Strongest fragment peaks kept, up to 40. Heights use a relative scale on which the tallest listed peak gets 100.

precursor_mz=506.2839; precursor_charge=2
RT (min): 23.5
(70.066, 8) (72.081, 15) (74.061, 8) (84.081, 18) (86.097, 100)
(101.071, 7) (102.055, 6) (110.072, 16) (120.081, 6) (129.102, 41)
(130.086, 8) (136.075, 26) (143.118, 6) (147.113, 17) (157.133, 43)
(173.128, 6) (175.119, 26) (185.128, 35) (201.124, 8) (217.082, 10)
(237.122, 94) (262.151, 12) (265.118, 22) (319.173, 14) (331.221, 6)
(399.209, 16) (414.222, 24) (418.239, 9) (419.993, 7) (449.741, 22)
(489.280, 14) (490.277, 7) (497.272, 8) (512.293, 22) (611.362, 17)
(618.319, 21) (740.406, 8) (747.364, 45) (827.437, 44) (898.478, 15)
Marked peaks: y1 +R (175.12) | y2 +S (262.15) | y3 +H (399.21) | y4 +L (512.29) | y5 +V (611.36) | y6 +E (740.41) | y7 +S (827.44) | y7(2+) (414.22) | y8 +A (898.48) | y8(2+) (449.74) | b2 +IA (185.13) | a2 (157.13) | parent-18(2+) (497.27) | int. SE (217.08) | V immonium (72.08) | L/I immonium (86.10) | E immonium (102.06) | H immonium (110.07)
Ranking:
- IASEVLHSR: secure, 99%
Elemental formula: C43H74N14O14; Calculated mass: 1010.5509 Da; Cleavages seen: 8 of 8; Measured neutral mass: 1010.553 Da; Stretches of unproven order: none

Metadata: Proteins were digested with trypsin.